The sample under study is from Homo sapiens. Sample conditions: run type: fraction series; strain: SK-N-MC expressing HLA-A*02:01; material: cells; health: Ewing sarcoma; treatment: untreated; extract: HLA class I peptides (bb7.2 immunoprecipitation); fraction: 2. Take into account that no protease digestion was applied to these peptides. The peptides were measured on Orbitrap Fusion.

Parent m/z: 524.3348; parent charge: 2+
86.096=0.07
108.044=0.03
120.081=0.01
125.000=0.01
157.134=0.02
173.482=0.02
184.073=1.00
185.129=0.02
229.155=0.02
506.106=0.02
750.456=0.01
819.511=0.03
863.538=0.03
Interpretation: ALLVKFFPL [fairly confident, 90%]
PTMs: none | Theoretical neutral mass: 1046.6528 Da | Precursor mass error: +2.1 ppm | Matched intensity: 16% | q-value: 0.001 | Protein: Uncharacterized aarF domain-containing protein kinase 2 (ADCK2, Q7Z695) | Location: 105-113 | Observed mass: 1046.655 Da | Order not shown by the fragments: A1-L2, V4-F7, P8-L9
Fragment ions:
ion	m/z
Imm-L/I	86.096
y7	863.538
b7	819.511
y2	229.155
a2	157.134
b2	185.129
y6	750.456
Imm-F	120.081